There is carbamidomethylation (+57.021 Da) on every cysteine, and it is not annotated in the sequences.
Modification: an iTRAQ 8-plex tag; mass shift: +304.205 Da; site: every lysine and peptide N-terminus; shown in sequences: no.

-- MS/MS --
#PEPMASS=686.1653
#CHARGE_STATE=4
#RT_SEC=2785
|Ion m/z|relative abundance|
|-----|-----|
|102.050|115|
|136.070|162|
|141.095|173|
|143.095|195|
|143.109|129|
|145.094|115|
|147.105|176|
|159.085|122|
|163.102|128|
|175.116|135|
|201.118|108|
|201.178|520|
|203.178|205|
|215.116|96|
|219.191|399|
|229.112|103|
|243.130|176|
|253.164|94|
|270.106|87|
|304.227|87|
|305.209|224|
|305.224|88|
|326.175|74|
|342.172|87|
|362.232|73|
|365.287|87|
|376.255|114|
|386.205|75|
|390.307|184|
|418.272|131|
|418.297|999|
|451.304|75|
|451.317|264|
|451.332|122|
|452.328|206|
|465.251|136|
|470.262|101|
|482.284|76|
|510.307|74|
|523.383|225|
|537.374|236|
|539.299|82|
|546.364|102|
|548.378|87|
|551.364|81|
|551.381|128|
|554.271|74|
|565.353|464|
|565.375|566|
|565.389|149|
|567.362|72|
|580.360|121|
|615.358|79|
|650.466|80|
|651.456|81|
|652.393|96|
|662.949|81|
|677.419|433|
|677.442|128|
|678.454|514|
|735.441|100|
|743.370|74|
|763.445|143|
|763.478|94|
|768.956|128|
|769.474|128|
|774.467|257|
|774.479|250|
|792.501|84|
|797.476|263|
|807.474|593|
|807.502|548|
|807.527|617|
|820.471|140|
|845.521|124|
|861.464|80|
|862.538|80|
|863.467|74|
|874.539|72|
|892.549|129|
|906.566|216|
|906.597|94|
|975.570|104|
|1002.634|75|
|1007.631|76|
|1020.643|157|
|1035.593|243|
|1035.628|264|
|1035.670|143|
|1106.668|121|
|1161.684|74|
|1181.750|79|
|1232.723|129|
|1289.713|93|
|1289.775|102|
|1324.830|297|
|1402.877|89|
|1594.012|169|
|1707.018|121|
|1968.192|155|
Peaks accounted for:
ion	m/z
y1	451.317
y2	580.360
y3	677.419
y4	774.467
y9	1324.830
y11++	768.956
y12++	797.476
y13	1707.018
b1	418.297
b2	565.375
b3	678.454
b4	807.502
b5	906.566
b6	1035.593
b15-H2O++	975.570
a1	390.307
a2	537.374
a3	650.466
PDL internal	326.175
Top candidate: LFLEVELGPDLRPIAPPEK
Match probability: 99%
Competing matches: none in contention
Theoretical neutral mass: 2740.5989 Da; Precursor mass error: +12.1 ppm; Observed mass: 2740.632 Da; Order taken from the database: P9-D10, L11-A15

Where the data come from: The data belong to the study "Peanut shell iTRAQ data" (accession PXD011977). Material from Arachis hypogaea was analysed. Conditions of this sample: run type: fraction series; material: shell; extract: high-pH reversed-phase peptide fraction; itraq channels: mixed treatment conditions. The digesting enzyme was trypsin. The instrument used was TripleTOF 5600.